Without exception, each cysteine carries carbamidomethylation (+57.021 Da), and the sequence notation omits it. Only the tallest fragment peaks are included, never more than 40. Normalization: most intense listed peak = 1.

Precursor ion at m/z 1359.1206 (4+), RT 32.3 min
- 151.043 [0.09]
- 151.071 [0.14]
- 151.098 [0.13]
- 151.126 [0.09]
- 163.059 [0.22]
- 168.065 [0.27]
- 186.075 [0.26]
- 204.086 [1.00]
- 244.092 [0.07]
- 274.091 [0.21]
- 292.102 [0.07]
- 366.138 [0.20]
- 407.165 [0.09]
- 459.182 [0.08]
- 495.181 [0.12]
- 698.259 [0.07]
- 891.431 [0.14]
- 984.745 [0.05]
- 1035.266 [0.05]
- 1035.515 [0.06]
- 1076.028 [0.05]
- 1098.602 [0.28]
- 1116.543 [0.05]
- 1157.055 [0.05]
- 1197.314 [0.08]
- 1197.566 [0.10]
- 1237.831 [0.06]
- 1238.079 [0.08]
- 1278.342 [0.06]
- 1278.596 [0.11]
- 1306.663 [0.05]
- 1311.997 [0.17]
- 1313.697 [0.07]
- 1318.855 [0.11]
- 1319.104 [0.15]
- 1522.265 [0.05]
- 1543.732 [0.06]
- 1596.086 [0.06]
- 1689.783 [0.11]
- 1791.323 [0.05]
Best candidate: none found
Measured neutral mass: 5432.453 Da

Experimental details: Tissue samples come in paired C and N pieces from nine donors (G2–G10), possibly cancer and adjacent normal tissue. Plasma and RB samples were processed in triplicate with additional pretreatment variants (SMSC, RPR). Protease for the digest: trypsin. Peptides were fragmented with HCD.